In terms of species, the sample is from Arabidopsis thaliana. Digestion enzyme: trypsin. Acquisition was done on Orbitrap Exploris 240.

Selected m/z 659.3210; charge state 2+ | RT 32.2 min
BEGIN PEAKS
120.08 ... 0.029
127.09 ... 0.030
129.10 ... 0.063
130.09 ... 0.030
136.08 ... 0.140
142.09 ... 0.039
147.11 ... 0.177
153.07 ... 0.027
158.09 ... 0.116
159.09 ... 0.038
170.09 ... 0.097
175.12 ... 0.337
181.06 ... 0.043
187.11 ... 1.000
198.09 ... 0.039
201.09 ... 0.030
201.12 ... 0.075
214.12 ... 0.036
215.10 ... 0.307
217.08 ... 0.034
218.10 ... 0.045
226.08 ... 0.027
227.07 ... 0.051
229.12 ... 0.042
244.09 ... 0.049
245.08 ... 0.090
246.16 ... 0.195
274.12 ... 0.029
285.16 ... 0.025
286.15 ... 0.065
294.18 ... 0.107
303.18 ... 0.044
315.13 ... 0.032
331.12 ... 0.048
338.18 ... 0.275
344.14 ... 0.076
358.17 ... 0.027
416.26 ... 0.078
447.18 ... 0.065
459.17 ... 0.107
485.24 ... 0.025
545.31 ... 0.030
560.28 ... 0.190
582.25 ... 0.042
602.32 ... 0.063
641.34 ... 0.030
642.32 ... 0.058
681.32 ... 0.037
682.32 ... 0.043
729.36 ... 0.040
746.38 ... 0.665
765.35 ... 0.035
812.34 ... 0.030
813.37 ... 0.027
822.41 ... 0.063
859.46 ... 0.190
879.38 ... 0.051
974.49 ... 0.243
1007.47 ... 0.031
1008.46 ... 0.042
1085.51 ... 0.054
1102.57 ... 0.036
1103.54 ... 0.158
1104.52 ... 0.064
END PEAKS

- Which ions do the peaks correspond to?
  y1-NH3 = 158.09; y1 = 175.12; a2 = 187.11; internal LS = 201.12; b2 = 215.10; internal EN[+0.9840]-CO = 217.08; internal GGE-H2O = 226.08; internal EN[+0.9840]-H2O = 227.07; internal GGE = 244.09; internal EN[+0.9840] = 245.08; y2-NH3 = 286.15; y2 = 303.18; internal SGGE = 331.12; b3 = 344.14; y3 = 416.26; b4 = 459.17; y4 = 545.31; y5 = 602.32; y6-H2O = 641.34; y6-NH3 = 642.32; y7-NH3 = 729.36; y7 = 746.38; y8 = 859.46; y9 = 974.49; y10-H2O = 1085.51; y10 = 1103.54

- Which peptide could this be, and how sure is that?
    DVEN[+0.9840]LSGGELQR | 0.99

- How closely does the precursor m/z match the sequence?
  Calculation gives m/z 659.3177, hence an error of +5.0 ppm.

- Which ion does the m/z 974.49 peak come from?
  Assignment for m/z 974.49: y9, i.e. the last 9 residues (NLSGGELQR), charge 1+.

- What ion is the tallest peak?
  m/z: 187.11 | Ion: a2 | Description: the first 2 residues (DV), charge 1+, minus CO